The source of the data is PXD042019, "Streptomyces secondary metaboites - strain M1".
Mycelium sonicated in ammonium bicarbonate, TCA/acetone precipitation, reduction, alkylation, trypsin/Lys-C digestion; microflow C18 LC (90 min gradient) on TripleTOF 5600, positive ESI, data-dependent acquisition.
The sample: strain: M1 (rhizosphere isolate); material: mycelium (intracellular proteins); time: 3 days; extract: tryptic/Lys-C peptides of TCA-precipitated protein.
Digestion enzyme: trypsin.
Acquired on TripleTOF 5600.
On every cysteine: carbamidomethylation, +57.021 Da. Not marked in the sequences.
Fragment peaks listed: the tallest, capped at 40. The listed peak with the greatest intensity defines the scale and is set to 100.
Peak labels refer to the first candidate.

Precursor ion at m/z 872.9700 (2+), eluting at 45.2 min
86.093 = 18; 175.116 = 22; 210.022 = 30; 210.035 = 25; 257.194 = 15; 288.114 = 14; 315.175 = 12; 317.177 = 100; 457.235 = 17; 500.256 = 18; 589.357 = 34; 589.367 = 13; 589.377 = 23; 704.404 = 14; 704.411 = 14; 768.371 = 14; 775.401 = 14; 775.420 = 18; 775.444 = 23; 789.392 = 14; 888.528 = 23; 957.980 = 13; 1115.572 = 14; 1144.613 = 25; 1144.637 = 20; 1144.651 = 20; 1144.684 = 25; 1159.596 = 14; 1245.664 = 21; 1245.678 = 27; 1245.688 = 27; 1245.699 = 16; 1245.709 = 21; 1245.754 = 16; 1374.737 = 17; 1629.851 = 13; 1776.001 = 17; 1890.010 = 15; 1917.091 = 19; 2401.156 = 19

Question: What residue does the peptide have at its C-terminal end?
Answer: Arginine, R.

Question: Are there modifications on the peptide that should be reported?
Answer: No modifications to list.

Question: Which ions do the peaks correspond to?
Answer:
175.116 y1
500.256 b4
589.367 y5
704.404 y6
768.371 b7-H2O
775.420 y7
888.528 y8
1144.637 y11
1245.678 y12
1374.737 y13

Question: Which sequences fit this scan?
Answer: LAWETGQALADSLLTR
Posterior probability: 0.99

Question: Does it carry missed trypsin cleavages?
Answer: Zero.

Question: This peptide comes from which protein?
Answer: Cobaltochelatase subunit CobN (cobN, A0A423UX70), residues 823 to 838 (not unique: other genes encoding it, 1).

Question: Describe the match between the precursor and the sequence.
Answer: Error +5.7 ppm vs. calculated m/z 872.9651.

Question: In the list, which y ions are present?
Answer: y1, y5, y6, y7, y8, y11, y12 and y13.